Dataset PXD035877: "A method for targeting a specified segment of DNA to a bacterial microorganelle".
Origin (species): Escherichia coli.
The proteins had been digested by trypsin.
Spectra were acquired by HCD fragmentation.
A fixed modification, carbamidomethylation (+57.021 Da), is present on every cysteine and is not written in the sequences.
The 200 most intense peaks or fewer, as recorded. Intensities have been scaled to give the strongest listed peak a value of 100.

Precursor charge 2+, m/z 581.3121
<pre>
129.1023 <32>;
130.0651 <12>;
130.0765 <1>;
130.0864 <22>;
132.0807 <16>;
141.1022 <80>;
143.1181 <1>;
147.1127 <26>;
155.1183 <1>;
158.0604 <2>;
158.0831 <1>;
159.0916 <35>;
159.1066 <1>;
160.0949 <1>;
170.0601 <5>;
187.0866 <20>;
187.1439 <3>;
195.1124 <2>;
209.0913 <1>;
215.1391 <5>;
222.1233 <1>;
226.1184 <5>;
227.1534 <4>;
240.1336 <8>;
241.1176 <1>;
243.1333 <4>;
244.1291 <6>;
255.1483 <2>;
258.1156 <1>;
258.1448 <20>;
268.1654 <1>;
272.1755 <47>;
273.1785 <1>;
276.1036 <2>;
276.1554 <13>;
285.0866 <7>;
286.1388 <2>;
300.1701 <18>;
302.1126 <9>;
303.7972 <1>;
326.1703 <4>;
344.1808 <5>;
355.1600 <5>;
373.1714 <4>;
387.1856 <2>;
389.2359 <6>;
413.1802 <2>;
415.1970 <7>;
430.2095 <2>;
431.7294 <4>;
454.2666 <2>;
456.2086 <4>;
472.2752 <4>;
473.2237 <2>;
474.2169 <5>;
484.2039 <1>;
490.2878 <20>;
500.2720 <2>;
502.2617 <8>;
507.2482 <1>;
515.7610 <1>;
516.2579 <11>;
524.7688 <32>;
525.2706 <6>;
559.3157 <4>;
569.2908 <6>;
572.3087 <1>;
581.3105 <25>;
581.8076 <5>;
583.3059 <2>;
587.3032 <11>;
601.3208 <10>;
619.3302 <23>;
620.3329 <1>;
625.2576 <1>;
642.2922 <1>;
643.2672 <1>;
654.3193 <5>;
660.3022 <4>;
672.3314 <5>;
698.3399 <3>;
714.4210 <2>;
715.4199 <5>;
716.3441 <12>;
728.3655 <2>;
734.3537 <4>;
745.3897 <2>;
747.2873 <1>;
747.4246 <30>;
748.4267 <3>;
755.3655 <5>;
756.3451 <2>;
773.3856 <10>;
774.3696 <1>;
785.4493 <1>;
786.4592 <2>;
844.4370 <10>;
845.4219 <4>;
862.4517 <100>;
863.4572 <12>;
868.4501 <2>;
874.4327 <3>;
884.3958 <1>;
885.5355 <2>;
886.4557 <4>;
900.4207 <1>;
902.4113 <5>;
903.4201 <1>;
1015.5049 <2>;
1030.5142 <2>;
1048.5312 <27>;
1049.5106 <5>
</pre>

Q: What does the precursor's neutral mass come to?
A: M = (m/z − 1.00728) × 2 = 1160.610 Da.

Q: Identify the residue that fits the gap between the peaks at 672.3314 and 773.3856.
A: The distance between the peaks is 101.0542, which fits the residue mass of threonine (T), 101.0477.

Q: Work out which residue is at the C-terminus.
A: Lysine (K)

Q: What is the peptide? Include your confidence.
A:
1. LWDKETLEK (near certain, 99%)

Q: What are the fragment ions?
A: 862.4517 -> y7; 272.1755 -> a2; 159.0916 -> imm(W); 129.1023 -> y1-H2O; 524.7688 -> y8 2+; 747.4246 -> y6; 1048.5312 -> y8; 147.1127 -> y1; 581.3105 -> p 2+; 619.3302 -> y5; 130.0864 -> y1-NH3; 490.2878 -> y4; 258.1448 -> y2-H2O; 300.1701 -> b2; 276.1554 -> y2; 863.4572 -> y7 13C; 516.2579 -> y8-NH3 2+; 773.3856 -> b6; 601.3208 -> y5-H2O; 844.4370 -> y7-H2O; 302.1126 -> internal WD; 415.1970 -> b3; 389.2359 -> y3; 244.1291 -> internal DK; 525.2706 -> y8 2+ 13C; 474.2169 -> internal DKET; 755.3655 -> b6-H2O; 672.3314 -> b5; 654.3193 -> b5-H2O; 215.1391 -> internal TL; 355.1600 -> internal DKE-H2O; 344.1808 -> internal ETL; 581.8076 -> p 2+ 13C; 431.7294 -> y7 2+; 472.2752 -> y4-H2O; 373.1714 -> internal DKE; 326.1703 -> internal ETL-H2O; 845.4219 -> y7-NH3; 243.1333 -> internal LE; 187.1439 -> internal TL-CO; 748.4267 -> y6 13C; 1030.5142 -> y8-H2O; 1015.5049 -> b8; 473.2237 -> internal ETLE; 868.4501 -> b7-H2O; 430.2095 -> internal WDK; 745.3897 -> a6; 572.3087 -> p-H2O 2+; 273.1785 -> a2 13C; 620.3329 -> y5 13C; 515.7610 -> y8-H2O 2+; 160.0949 -> imm(W) 13C